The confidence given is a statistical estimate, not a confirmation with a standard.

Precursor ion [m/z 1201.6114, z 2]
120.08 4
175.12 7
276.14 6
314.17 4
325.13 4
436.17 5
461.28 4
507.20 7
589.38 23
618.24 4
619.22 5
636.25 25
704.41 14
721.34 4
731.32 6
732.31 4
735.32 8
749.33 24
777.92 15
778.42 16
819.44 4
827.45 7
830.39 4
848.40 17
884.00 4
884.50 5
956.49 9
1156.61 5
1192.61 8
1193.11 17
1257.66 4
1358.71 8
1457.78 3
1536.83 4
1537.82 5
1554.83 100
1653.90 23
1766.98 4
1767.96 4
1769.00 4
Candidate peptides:
  C[+57.0215]FQAEIVPVTTTVHDDKGTKR (confident)
Modifications: carbamidomethylation on C1; Precursor mass error: +0.9 ppm; Share of listed intensity explained: 94%; From protein: 3-ketoacyl-CoA thiolase, peroxisomal (ACAA1, P09110); Protein positions: 218-238; Taxon: Homo sapiens
Fragment annotation:
m/z 120.08: immonium F
m/z 175.12: y1
m/z 276.14: internal FQ
m/z 314.17: internal AEI
m/z 436.17: b3
m/z 461.28: y4
m/z 507.20: b4
m/z 589.38: y5
m/z 618.24: b5-H2O
m/z 619.22: b5-NH3
m/z 636.25: b5
m/z 704.41: y6
m/z 721.34: a6
m/z 731.32: b6-H2O
m/z 749.33: b6
m/z 777.92: y14++
m/z 778.42: y14++ isotope
m/z 819.44: y7
m/z 827.45: y15++
m/z 830.39: b7-H2O
m/z 848.40: b7
m/z 884.00: y16++
m/z 884.50: y16++ isotope
m/z 956.49: y8
m/z 1156.61: y10
m/z 1192.61: parent-H2O++
m/z 1193.11: parent-NH3++
m/z 1257.66: y11
m/z 1358.71: y12
m/z 1457.78: y13
m/z 1536.83: y14-H2O
m/z 1554.83: y14
m/z 1653.90: y15
m/z 1766.98: y16

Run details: The sample is from Homo sapiens. Peptide fragmentation: HCD.